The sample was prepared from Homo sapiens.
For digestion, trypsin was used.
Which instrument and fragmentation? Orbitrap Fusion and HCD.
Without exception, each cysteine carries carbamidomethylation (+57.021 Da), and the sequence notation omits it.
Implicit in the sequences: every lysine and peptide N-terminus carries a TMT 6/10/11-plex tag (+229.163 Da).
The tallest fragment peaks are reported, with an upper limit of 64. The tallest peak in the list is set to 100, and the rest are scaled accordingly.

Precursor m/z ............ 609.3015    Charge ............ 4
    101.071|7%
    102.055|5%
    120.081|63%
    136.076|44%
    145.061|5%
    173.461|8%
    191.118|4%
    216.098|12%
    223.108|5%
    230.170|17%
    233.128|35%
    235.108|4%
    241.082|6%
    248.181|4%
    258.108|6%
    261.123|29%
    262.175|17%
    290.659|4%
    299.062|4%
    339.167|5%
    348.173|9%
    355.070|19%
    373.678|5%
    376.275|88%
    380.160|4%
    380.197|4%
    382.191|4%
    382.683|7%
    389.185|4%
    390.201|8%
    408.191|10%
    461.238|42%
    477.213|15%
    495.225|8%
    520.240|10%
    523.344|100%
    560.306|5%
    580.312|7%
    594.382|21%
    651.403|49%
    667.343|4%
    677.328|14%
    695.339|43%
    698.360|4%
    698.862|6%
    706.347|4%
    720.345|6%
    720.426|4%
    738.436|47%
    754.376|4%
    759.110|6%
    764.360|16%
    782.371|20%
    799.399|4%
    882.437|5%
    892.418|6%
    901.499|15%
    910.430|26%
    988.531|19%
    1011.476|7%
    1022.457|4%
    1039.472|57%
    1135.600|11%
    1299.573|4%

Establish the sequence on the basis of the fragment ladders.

At charge 4+, a precursor m/z of 609.3015 gives a neutral mass of 2433.177 Da.

Start at 19.018 (water plus a proton) and follow the y series from the C-terminus:
y1 376.275: +357.257 = K(+229.16)
y2 523.344: +147.069 = F
y3 594.382: +71.038 = A
y4 651.403: +57.021 = G
y5 738.436: +87.033 = S
y6 901.499: +163.063 = Y
y7 988.531: +87.032 = S
y8 1135.600: +147.069 = F
Interval from the last y ion to the full peptide (MH+): 1298.58 = an open gap

The b series goes from the N-terminus, and its starting value is a proton (1.007):
b1 390.201: +389.194 = C(+57.02) with the terminal +229.16
b2 461.238: +71.037 = A
b4 695.339: +234.101 = a gap, perhaps A + Y, or F + S, or H + P
b5 782.371: +87.032 = S
b6 910.430: +128.059 = Q
b7 1039.472: +129.042 = E

From b 1039.472, y 1135.600 and the neutral mass: 260.12 = a gap, perhaps L/I + M(+15.99), or P + Y

Putting the steps together: CA{234.101}SQE{260.12}FSYSGAFK. This is not a full sequence.

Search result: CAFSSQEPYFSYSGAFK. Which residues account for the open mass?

234.101 = FS (calculated 234.100)
260.12 = PY (calculated 260.116)
The whole peptide comes to 2433.172 Da, against 2433.177 measured.

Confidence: 99%
Interpreted peaks:
- 376.275: y_1
- 523.344: y_2
- 262.175: y_2^2
- 594.382: y_3
- 651.403: y_4
- 738.436: y_5
- 901.499: y_6
- 988.531: y_7
- 1135.600: y_8
- 698.360: y_10^2
- 390.201: b_1
- 461.238: b_2
- 695.339: b_4
- 782.371: b_5
- 910.430: b_6
- 1039.472: b_7
- 720.426: y_5-18
- 754.376: y_11-17^2
- 677.328: b_4-18
- 764.360: b_5-18
- 892.418: b_6-18
- 580.312: a_3
- 667.343: a_4
- 882.437: a_6
- 1011.476: a_7
- 145.061: int SG
- 216.098: int SQ
- 233.128: int PY-28
- 235.108: int FS
- 258.108: int QE
- 261.123: int PY
- 408.191: int PYF
- 495.225: int PYFS
- 101.071: Q immonium
- 102.055: E immonium
- 120.081: F immonium
- 136.076: Y immonium
- 230.170: intact tag
- 698.862: y_10^2 isotope